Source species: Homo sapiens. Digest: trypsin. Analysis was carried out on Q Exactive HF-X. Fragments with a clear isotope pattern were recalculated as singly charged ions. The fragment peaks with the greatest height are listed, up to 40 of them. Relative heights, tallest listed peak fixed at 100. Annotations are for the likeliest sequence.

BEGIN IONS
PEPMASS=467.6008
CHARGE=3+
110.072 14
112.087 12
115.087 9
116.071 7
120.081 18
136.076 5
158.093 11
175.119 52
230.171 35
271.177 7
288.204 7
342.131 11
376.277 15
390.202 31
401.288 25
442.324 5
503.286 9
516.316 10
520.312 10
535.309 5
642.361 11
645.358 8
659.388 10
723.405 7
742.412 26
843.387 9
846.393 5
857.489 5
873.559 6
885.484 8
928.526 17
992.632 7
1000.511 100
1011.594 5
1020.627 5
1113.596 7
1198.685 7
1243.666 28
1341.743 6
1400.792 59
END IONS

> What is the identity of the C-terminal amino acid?
It is arginine (R).

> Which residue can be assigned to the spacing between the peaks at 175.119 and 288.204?
Taking the difference yields 113.085, in agreement with leucine or isoleucine (L/I), residue mass 113.084.

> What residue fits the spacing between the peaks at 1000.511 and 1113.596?
Delta = 113.085; match: leucine or isoleucine (L/I) (residue mass 113.084).

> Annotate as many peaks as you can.
  175.119 y1 +R
  288.204 y2 +L
  401.288 y3 +I
  516.316 y4 +D
  645.358 y5 +E
  742.412 y6 +P
  1011.594 y8 +LR
  390.202 b1 +[+229.1629]-C[+57.0215]
  503.286 b2 +L
  659.388 b3 +R
  885.484 b5 +PE
  1000.511 b6 +D
  1113.596 b7 +I
  158.093 y1-NH3
  271.177 y2-NH3
  642.361 b3-NH3
  857.489 a5
  1400.792 prec
  342.131 PED internal
  112.087 immonium R-NH3
  230.171 cleaved tag

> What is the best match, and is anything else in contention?
[+229.1629]-C[+57.0215]LRPEDILR, 0.99

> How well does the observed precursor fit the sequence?
Theory gives m/z 467.6009; the error is then -0.2 ppm.

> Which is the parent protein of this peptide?
DNA-directed RNA polymerase I subunit RPA1 (POLR1A, O95602), residues 1332 to 1340.

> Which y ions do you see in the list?
y1, y2, y3, y4, y5, y6 and y8.